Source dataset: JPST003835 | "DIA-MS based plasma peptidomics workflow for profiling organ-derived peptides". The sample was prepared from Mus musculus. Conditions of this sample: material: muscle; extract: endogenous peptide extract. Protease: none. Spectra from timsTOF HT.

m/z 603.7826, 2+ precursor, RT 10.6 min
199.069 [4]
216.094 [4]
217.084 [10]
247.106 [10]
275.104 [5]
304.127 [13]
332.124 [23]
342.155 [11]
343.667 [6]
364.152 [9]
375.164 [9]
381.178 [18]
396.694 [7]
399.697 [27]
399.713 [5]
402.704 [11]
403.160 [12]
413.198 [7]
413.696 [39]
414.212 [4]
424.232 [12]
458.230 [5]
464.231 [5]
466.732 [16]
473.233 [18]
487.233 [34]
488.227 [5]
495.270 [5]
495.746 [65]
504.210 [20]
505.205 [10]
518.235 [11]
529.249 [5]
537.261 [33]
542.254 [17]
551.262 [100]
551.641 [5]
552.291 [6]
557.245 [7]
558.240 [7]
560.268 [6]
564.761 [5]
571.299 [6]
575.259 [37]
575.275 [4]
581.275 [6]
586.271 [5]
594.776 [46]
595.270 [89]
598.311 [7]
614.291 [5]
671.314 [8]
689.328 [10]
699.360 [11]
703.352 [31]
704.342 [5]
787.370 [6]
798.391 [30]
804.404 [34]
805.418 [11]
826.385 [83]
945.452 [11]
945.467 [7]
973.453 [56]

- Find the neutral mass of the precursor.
  1205.551 Da, from (m/z − 1.00728) × 2.

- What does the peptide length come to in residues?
  11 residues long.

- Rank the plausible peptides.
  (-17.03)-QYGATKGHFQS 0.99

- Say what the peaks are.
  y2-17 at 217.084; a2 at 247.106; b2 at 275.104; a3 at 304.127; b3 at 332.124; int GHF at 342.155; y6-17(2+) at 343.667; y3-17 at 364.152; a4 at 375.164; y3 at 381.178; y7(2+) at 402.704; b4 at 403.160; b8(2+) at 413.696; int TKGH at 424.232; y9(2+) at 466.732; b9(2+) at 487.233; b5 at 504.210; y4 at 518.235; b10-18(2+) at 542.254; b10(2+) at 551.262; y5-18 at 557.245; y5 at 575.259; p-18(2+) at 594.776; p-17(2+) at 595.270; b6-18 at 614.291; b7-18 at 671.314; b7 at 689.328; y6 at 703.352; y7-17 at 787.370; a8 at 798.391; y7 at 804.404; b8 at 826.385; b9 at 973.453